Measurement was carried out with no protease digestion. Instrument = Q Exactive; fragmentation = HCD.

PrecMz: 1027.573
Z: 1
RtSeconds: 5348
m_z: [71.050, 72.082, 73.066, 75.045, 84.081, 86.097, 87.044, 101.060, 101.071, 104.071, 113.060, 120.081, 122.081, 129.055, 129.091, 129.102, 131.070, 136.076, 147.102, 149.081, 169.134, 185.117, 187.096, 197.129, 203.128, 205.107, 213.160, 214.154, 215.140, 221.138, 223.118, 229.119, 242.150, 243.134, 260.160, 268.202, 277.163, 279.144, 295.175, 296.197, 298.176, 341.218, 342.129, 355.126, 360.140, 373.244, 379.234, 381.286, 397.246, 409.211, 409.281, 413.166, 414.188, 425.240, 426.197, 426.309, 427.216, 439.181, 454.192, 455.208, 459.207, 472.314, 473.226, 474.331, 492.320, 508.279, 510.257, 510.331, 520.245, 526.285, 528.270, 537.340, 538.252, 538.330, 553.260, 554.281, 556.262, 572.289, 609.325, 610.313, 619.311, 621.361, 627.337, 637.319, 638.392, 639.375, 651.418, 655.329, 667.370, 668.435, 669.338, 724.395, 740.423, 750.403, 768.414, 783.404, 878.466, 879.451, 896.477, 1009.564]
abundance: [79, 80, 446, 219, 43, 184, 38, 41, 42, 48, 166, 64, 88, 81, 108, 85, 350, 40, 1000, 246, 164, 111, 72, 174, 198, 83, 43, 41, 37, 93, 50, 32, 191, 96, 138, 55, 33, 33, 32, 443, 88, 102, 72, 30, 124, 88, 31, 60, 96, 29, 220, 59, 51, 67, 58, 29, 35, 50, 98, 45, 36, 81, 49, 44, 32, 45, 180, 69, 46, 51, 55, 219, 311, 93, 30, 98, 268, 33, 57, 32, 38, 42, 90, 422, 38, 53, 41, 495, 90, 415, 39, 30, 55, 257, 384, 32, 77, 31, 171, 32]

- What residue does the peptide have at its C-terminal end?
  It is leucine or isoleucine (L/I).

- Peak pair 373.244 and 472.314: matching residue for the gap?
  That is a gap of 99.070, so it matches valine (V) (residue mass 99.068).

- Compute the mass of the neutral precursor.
  Take the m/z, subtract 1.00728, multiply what remains by 1, and you get 1026.566 Da.

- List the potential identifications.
  EETPVVLQL
Estimated probability: 0.99

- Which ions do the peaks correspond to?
  y2 260.160, y3 373.244, y4 472.314, y6 668.435, b3 360.140, b5 556.262, b6 655.329, b7 768.414, b8 896.477, y2-H2O 242.150, b4-H2O 439.181, b5-H2O 538.252, b6-H2O 637.319, b7-H2O 750.403, b8-H2O 878.466, b8-NH3 879.451, a5 528.270, a6 627.337, a7 740.423, parent-H2O 1009.564, internal-PVV 296.197, internal-TPV 298.176, internal-VLQ 341.218, internal-TPVV 397.246, internal-PVVL 409.281, internal-ETPV 427.216, internal-PVVLQ 537.340, Imm-V 72.082, Imm-L/I 86.097, Imm-Q 101.071

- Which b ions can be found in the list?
  b3, b5, b6, b7 and b8.